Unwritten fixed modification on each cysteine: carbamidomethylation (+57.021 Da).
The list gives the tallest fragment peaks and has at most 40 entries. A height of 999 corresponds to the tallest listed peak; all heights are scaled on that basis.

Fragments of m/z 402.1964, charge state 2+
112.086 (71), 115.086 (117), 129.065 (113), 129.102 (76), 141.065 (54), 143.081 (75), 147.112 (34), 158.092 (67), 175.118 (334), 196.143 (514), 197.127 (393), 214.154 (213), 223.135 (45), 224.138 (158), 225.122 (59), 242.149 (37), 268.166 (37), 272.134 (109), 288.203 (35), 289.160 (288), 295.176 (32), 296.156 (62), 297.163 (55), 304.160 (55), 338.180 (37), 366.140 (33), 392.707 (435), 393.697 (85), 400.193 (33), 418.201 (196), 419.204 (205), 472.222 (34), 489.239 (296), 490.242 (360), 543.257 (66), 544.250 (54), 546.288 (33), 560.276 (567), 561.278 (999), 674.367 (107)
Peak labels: -
Proposed sequence: no confident match
Precursor neutral mass: 802.378 Da

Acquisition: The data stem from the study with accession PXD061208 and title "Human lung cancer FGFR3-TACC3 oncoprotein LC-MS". Organism(s): Homo sapiens. Sample details: strain: A549; material: cell lysate immunoprecipitate; genotype: FGFR3 overexpression; extract: anti-FLAG immunoprecipitation. Protein digestion was performed with trypsin. Tandem mass spectra were obtained on Orbitrap Exploris 480 by means of HCD fragmentation.